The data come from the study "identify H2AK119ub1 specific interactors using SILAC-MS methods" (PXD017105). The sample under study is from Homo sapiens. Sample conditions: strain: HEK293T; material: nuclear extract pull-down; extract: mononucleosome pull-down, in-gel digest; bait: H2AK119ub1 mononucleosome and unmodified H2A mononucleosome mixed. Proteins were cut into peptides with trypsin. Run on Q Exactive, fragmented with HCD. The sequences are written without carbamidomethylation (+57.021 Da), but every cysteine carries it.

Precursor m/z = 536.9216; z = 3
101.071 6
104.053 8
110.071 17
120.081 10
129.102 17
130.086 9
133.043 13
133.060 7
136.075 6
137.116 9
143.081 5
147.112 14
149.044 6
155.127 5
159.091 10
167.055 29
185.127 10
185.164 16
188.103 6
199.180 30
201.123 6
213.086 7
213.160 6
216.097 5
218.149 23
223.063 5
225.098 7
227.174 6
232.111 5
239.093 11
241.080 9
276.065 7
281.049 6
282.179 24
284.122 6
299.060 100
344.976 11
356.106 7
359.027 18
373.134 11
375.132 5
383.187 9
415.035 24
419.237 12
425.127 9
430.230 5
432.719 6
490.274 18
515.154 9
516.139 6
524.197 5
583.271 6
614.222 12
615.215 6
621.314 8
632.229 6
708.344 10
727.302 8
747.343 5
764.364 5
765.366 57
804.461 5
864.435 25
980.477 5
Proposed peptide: QEDCVIVGSMAHPR[Label:13C(6)15N(4)], probability 99%
Mods: a heavy SILAC label on R14; Chemical formula: C59[13C]6H107N17[15N]4O22S2; Monoisotopic mass: 1607.7424 Da; Mass error: +0.4 ppm; Share of listed intensity explained: 38%; Cleavages seen: 10 of 13; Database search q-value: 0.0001; Protein match: WD repeat-containing protein 76 (WDR76, Q9H967); Protein's organism: Homo sapiens; Order taken from the database: Q1-D3, C4-V5
Peak identities:
a1: 101.071
imm(M): 104.053
imm(H): 110.071
imm(C(cam)): 133.043
y1: 185.127
b2-17: 241.080
y2: 282.179
b3-17: 356.106
b3: 373.134
int DCV: 375.132
y7^2: 383.187
y3: 419.237
y8^2: 432.719
y4: 490.274
b4-18: 515.154
b4-17: 516.139
b5-18: 614.222
y5: 621.314
b5: 632.229
y6: 708.344
b6-18: 727.302
y7: 765.366
y8: 864.435